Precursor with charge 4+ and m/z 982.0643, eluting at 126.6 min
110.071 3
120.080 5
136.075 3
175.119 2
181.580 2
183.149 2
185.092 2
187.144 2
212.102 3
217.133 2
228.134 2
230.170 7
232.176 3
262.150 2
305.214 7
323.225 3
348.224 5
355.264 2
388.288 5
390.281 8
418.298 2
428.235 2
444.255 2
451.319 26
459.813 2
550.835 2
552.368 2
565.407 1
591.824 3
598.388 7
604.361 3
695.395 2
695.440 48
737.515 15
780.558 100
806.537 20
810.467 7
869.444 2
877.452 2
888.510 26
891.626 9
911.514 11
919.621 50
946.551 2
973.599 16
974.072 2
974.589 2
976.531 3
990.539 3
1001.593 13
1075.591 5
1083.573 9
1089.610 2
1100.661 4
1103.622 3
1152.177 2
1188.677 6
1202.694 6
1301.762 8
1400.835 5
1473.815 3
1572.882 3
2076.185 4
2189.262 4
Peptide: (tmtpro)-K(tmtpro)C(triox)IVVEEGK(tmtpro)EILVGDVGATITDPFK(tmtpro) - 0.90
Modifications: a TMTpro tag on the N-terminus, a TMTpro tag on K1, trioxidation on C2, a TMTpro tag on K9 and a TMTpro tag on K25 | Chemical formula: C151[13C]28H298N32[15N]8O53S | Precursor mass error: +0.1 ppm | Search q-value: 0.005 | Protein's organism: Mus musculus | Order not shown by the fragments: V5-K9, L12-I20
Fragment assignments:
110.071 3 ?
120.080 5 F immonium
136.075 3 ?
175.119 2 ?
181.580 2 ?
183.149 2 ?
185.092 2 ?
187.144 2 ?
212.102 3 ?
217.133 2 ?
228.134 2 int(VGA)
230.170 7 ?
232.176 3 ?
262.150 2 ?
305.214 7 intact tag
323.225 3 ?
348.224 5 y3 2+
355.264 2 ?
388.288 5 ?
390.281 8 ?
418.298 2 ?
428.235 2 ?
444.255 2 ?
451.319 26 y1
459.813 2 ?
550.835 2 b4 2+
552.368 2 ?
565.407 1 ?
591.824 3 ?
598.388 7 y2
604.361 3 ?
695.395 2 ?
695.440 48 y3
737.515 15 b1
780.558 100 ?
806.537 20 ?
810.467 7 y4
869.444 2 ?
877.452 2 ?
888.510 26 b2
891.626 9 ?
911.514 11 y5
919.621 50 ?
946.551 2 ?
973.599 16 a3
974.072 2 b9 2+
974.589 2 ?
976.531 3 ?
990.539 3 ?
1001.593 13 b3
1075.591 5 ?
1083.573 9 ?
1089.610 2 ?
1100.661 4 b4
1103.622 3 ?
1152.177 2 ?
1188.677 6 ?
1202.694 6 ?
1301.762 8 ?
1400.835 5 ?
1473.815 3 ?
1572.882 3 ?
2076.185 4 b10
2189.262 4 b11

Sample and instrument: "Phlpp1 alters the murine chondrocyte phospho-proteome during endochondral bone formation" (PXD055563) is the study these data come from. This sample is of Mus musculus origin. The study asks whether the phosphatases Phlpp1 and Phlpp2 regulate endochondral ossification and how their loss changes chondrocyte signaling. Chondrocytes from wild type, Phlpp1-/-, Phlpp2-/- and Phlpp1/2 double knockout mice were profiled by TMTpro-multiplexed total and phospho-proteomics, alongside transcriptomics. Proteolysis was carried out with trypsin. Measurements were performed with Orbitrap Fusion Lumos as the instrument.